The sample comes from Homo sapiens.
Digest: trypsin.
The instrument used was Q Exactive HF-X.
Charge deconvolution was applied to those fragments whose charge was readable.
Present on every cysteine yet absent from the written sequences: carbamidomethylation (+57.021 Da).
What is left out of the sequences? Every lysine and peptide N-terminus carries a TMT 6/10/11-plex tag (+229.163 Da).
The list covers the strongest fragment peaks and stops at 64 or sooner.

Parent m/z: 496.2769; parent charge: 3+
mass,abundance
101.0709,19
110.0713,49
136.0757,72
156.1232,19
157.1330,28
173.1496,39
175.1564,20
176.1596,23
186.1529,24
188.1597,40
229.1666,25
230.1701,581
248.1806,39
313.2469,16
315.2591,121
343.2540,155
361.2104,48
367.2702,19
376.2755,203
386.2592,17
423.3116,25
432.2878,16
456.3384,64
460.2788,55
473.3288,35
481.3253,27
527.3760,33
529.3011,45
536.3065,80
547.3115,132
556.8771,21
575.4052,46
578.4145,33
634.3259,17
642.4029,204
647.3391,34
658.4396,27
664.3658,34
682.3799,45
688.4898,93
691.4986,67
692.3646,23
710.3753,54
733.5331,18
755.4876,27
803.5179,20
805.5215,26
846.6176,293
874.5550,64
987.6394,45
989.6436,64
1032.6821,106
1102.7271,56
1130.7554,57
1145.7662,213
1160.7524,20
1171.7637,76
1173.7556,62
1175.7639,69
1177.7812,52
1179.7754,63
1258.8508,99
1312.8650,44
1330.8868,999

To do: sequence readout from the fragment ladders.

Neutral mass 1485.809 Da (precursor m/z 496.2769, 3+).

The y ions, taken from the C-terminus, build up from water plus a proton (19.018):
y1 376.2755: +357.2577 = K(+229.16)
y2 536.3065: +160.0310 = C(+57.02)
y3 664.3658: +128.0593 = Q
Mass difference, last y ion to MH+: 822.45 = a stretch of undetermined residues

Reading the b ions from the N-terminus, with a proton (1.007) as the start:
b1 361.2104: +360.2031 = M with the terminal +229.16
b2 460.2788: +99.0684 = V
b3 547.3115: +87.0327 = S
b4 710.3753: +163.0638 = Y

Across the two ladders, b 710.3753 to the complement of y 664.3658: 113.08 = L/I

The peptide assignment is MVSYIQCK, for which the calculated mass is 1485.809 Da. Telling L from I takes more than these masses.

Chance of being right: 99%
Peak identities: 101.0709 imm Q; 136.0757 imm Y; 230.1701 cleaved tag; 361.2104 b_1; 376.2755 y_1; 432.2878 a_2; 460.2788 b_2; 529.3011 b_3-H2O; 536.3065 y_2; 547.3115 b_3; 647.3391 y_3-NH3; 664.3658 y_3; 682.3799 a_4; 692.3646 b_4-H2O; 710.3753 b_4